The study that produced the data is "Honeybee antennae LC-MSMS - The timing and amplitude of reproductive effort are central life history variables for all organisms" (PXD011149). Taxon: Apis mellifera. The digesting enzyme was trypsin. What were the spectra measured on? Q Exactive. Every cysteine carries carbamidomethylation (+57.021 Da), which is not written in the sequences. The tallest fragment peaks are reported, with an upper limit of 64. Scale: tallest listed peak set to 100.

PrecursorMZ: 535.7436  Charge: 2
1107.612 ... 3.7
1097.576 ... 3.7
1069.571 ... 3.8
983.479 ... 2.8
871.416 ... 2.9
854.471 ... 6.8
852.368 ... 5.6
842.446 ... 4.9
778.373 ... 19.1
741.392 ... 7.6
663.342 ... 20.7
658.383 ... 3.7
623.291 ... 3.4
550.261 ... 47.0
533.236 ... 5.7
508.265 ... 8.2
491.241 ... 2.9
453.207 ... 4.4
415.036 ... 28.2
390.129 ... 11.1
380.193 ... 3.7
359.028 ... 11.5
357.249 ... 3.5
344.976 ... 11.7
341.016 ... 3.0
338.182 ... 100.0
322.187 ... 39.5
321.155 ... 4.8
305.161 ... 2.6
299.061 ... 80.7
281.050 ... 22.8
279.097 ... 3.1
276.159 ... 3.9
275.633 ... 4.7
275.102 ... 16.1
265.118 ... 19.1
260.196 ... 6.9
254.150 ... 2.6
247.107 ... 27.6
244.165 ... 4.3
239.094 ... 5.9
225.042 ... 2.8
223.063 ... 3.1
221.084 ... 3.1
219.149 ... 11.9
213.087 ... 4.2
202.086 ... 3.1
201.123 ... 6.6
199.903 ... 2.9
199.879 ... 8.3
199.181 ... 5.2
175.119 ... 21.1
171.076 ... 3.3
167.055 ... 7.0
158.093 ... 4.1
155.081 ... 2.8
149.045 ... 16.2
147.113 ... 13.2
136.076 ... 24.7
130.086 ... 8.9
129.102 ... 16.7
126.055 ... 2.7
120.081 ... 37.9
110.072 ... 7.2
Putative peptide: EYDLPDYR
Assignment confidence: confident
Calculated monoisotopic mass: 1069.4716 Da
Bond coverage: 6 of 7
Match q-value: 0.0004
Protein: Hexamerin 70a (Hex70a, A0A8U0WQF3)
Residues: 248-255
Species: Apis mellifera
Neutral mass: 1069.473 Da
Order taken from the database: E1-Y2
Explained peaks: 136.076: imm(Y); 158.093: y1-17; 175.119: y1; 265.118: a2; 275.102: b2-18; 275.633: y4^2; 321.155: y2-17; 338.182: y2; 390.129: b3-18; 453.207: y3; 533.236: y4-17; 550.261: y4; 663.342: y5; 778.373: y6